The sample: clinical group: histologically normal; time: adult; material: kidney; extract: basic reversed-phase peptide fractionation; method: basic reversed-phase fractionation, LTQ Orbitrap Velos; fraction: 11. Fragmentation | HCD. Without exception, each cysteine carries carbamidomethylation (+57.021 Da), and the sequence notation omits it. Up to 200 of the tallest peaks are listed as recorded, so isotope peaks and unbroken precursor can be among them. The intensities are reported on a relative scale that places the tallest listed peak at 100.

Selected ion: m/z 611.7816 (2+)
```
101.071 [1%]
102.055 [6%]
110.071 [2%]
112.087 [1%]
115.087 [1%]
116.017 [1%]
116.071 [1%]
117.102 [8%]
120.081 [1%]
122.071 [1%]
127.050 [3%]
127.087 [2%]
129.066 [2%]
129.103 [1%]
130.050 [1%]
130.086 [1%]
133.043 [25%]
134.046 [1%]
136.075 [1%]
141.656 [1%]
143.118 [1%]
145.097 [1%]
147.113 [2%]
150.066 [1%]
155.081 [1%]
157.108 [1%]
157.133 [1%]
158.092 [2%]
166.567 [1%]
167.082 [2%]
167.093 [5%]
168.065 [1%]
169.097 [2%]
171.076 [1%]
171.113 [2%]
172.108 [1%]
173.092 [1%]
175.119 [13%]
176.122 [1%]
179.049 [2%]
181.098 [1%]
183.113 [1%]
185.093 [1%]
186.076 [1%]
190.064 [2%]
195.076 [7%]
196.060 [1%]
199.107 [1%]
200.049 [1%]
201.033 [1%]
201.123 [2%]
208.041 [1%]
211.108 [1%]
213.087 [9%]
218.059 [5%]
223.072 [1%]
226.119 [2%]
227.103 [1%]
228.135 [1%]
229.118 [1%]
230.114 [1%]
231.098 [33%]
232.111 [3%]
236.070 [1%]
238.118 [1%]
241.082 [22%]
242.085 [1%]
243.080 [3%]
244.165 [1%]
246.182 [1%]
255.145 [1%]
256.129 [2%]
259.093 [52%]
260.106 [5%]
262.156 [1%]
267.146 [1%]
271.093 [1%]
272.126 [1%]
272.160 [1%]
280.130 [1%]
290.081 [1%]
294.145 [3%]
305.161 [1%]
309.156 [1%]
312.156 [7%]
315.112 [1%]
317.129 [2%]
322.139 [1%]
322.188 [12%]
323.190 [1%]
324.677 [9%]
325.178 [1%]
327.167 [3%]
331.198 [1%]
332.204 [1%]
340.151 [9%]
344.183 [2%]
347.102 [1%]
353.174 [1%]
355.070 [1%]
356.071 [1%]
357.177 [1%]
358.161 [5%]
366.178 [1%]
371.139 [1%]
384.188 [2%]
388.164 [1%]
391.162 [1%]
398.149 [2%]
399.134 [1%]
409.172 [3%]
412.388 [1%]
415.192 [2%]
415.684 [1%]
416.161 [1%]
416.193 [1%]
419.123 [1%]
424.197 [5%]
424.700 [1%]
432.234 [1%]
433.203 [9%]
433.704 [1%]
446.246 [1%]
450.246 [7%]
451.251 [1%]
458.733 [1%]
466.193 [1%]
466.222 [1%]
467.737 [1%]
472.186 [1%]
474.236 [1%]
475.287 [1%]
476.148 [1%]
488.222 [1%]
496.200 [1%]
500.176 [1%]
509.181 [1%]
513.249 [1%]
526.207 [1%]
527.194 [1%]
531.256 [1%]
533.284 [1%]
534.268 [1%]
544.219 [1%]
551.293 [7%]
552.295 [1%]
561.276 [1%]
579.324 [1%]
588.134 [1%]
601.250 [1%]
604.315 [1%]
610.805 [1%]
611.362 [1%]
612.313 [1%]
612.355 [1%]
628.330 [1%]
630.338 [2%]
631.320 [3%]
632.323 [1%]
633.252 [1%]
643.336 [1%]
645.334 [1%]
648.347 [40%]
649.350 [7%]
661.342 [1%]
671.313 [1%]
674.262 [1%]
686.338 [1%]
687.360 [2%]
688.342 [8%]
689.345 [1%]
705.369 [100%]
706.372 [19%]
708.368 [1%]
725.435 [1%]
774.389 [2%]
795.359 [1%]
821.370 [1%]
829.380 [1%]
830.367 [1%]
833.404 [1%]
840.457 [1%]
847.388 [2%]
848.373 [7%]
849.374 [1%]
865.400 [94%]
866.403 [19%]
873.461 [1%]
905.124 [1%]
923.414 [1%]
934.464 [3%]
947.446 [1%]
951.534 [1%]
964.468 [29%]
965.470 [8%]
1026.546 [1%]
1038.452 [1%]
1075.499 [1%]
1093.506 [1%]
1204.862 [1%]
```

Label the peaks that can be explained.
Imm-Q = 101.071 | a1 = 102.055 | Imm-R-NH3 = 112.087 | Imm-F = 120.081 | internal-GP-CO = 127.087 | Imm-C(cam) = 133.043 | Imm-C(cam) iso1 = 134.046 | internal-GP = 155.081 | y1-H2O = 157.108 | y1-NH3 = 158.092 | internal-PT-CO = 171.113 | y1 = 175.119 | y1 iso1 = 176.122 | internal-PT-H2O = 181.098 | internal-CG-CO = 190.064 | internal-PT = 199.107 | internal-EV-CO = 201.123 | internal-EV-H2O = 211.108 | internal-CG = 218.059 | internal-EV = 229.118 | internal-TQ = 230.114 | a2 = 231.098 | internal-VC-CO = 232.111 | internal-GPT-H2O = 238.118 | b2-H2O = 241.082 | b2-H2O iso1 = 242.085 | internal-GPT = 256.129 | b2 = 259.093 | internal-VC = 260.106 | y2-NH3 = 305.161 | internal-PTQ-H2O = 309.156 | internal-CGP = 315.112 | internal-VCG = 317.129 | y2 = 322.188 | y2 iso1 = 323.190 | y5^2 = 324.677 | y5^2 iso1 = 325.178 | internal-PTQ = 327.167 | b3-H2O = 340.151 | y6-H2O^2 = 344.183 | b3 = 358.161 | internal-GPTQ = 384.188 | internal-CGPT = 416.161 | y7-H2O^2 = 424.197 | y7-H2O^2 iso1 = 424.700 | y3-H2O = 432.234 | y7^2 = 433.203 | y7^2 iso1 = 433.704 | y3 = 450.246 | y3 iso1 = 451.251 | internal-PTQF = 474.236 | b4-H2O = 500.176 | y4-H2O = 533.284 | y4-NH3 = 534.268 | y4 = 551.293 | y4 iso1 = 552.295 | y5-H2O = 630.338 | y5-NH3 = 631.320 | y5-NH3 iso1 = 632.323 | y5 = 648.347 | y5 iso1 = 649.350 | y6-H2O = 687.360 | y6-NH3 = 688.342 | y6-NH3 iso1 = 689.345 | y6 = 705.369 | y6 iso1 = 706.372 | y7-H2O = 847.388 | y7-NH3 = 848.373 | y7-NH3 iso1 = 849.374 | y7 = 865.400 | y7 iso1 = 866.403 | y8-NH3 = 947.446 | y8 = 964.468 | y8 iso1 = 965.470 | y9-H2O = 1075.499 | y9 = 1093.506

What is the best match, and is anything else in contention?
EEVCGPTQFR 99%